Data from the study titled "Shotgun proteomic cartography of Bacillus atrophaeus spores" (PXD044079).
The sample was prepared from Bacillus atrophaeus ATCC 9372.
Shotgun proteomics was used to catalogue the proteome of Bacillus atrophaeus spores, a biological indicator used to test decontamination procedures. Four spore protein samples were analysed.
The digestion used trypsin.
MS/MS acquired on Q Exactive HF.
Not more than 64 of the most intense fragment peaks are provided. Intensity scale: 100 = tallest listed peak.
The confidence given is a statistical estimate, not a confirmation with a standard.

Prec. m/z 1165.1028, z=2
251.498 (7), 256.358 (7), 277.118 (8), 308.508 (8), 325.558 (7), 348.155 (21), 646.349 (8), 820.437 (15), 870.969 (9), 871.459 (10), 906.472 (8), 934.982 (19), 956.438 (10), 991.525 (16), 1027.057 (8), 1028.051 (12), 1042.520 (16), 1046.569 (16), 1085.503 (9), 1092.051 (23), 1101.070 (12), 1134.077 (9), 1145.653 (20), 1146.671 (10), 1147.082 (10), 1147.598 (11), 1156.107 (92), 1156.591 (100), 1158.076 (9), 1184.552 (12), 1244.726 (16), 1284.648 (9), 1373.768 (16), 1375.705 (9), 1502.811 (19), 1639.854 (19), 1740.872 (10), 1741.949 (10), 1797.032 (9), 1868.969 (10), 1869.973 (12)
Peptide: EFALGATHEEVVTSLVRDEVK [confident, 99%]
Precursor mass error: -2.2 ppm
Matched intensity: 76%
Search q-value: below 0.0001
Source protein: Proline--tRNA ligase (proS, A0ABN3Z888)
Fragment assignments:
ion	m/z
b2	277.12
b3	348.16
y5	646.35
y14 2+	820.44
y15 2+	870.97
y16 2+	906.47
y17 2+	934.98
b9	956.44
y18 2+	991.53
y19 2+	1027.06
b19 2+	1042.52
y9	1046.57
b10	1085.50
b20 2+	1092.05
y10	1145.65
precursor-H2O 2+	1156.11
precursor-NH3 2+	1156.59
b11	1184.55
y11	1244.73
y12	1373.77
y13	1502.81
y14	1639.85
y17	1868.97
y17 13C	1869.97